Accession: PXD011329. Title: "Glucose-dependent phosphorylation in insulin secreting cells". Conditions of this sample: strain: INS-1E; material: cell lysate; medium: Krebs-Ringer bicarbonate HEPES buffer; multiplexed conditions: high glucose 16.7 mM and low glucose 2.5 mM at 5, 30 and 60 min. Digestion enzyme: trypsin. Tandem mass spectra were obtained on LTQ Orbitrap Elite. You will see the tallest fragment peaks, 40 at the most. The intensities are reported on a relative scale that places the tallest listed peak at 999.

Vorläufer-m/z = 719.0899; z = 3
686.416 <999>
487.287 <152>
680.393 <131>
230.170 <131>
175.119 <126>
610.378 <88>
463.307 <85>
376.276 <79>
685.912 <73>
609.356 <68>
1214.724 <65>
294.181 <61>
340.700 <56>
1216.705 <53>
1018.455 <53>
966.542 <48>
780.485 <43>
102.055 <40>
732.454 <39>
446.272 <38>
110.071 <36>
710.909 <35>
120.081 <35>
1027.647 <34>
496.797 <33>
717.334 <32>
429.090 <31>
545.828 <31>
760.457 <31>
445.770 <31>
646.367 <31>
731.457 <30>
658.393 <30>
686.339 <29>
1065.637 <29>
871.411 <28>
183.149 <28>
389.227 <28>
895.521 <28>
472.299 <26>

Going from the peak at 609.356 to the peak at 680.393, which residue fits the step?
The gap comes to 71.037. The residue that fits is alanine (A), residue mass 71.037.

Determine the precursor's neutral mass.
It comes to 2154.248 Da, via (m/z − 1.00728) × 3.

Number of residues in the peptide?
Peptide length = 16 residues.

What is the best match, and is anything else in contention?
(tmt)-ELHAPLTVVADGLFSK(tmt)
Probability correct: 0.99

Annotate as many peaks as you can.
ion	m/z
b7-H2O^2	487.287
b4	680.393
intact tag	230.170
y3	610.378
y2	463.307
y1	376.276
b3	609.356
b4^2	340.700
y7	966.542
y5	780.485
imm E	102.055
imm H	110.071
imm F	120.081
b8^2	545.828
b6^2	445.770
b5^2	389.227
y6	895.521
b2	472.299

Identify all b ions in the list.
b2, b3, b4, b5, b6 and b8.

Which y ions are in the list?
y1, y2, y3, y5, y6 and y7.